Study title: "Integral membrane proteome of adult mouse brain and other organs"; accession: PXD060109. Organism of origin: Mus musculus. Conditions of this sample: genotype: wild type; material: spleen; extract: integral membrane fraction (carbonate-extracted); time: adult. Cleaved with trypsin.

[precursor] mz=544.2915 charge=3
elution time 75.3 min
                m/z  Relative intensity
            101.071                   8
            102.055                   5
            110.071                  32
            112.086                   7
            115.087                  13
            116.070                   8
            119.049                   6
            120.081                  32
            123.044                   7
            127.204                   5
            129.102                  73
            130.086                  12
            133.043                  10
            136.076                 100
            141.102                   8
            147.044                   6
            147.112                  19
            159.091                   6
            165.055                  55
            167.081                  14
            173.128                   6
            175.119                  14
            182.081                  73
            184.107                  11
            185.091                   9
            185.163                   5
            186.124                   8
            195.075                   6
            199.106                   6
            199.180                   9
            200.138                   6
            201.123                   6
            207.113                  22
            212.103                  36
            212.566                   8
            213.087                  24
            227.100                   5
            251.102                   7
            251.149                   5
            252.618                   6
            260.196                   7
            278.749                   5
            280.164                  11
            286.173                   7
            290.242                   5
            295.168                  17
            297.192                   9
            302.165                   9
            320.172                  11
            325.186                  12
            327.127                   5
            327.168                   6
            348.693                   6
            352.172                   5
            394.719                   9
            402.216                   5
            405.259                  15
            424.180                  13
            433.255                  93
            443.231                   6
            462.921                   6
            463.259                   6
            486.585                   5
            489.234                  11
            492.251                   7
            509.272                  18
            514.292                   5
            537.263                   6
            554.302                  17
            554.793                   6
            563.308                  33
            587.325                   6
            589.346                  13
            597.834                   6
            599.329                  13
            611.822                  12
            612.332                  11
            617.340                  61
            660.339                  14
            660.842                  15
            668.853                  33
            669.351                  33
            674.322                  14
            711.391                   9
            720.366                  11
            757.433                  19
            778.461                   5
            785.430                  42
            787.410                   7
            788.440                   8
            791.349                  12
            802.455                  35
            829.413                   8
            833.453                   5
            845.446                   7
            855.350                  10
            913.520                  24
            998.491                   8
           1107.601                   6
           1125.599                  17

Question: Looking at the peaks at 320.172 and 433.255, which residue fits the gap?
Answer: Delta = 113.083; match: leucine or isoleucine (L/I) (residue mass 113.084).

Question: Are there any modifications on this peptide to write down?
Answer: No, there is none to report.

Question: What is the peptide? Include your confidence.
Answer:
1. RYLPSPAKPDPNLY [secure, 99%]

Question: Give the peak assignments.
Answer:
* 112.086 = immonium R-NH3
* 136.076 = immonium Y
* 167.081 = int PS-H2O
* 182.081 = y1
* 184.107 = int PN-CO
* 185.091 = int PS
* 200.138 = int AK
* 212.103 = int PN
* 213.087 = int PD
* 295.168 = y2
* 297.192 = int PAK
* 302.165 = b2-H2O
* 320.172 = b2
* 325.186 = int PNL
* 327.127 = int DPN
* 348.693 = b6-H2O++
* 405.259 = a3
* 424.180 = int PDPN
* 433.255 = b3
* 489.234 = y4-NH3
* 509.272 = int PAKPD
* 537.263 = int PDPNL
* 554.302 = b10-H2O++
* 554.793 = b10-NH3++
* 563.308 = b10++
* 589.346 = a5
* 599.329 = b5-H2O
* 617.340 = b5
* 660.339 = b12-NH3++
* 660.842 = b12-NH3++ isotope
* 668.853 = b12++
* 669.351 = b12++ isotope
* 757.433 = a7
* 785.430 = b7
* 829.413 = y7-NH3
* 913.520 = b8
* 1107.601 = b10-H2O
* 1125.599 = b10

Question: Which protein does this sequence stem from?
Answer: Band 3 anion transport protein (Slc4a1, P04919), residues 359 to 372.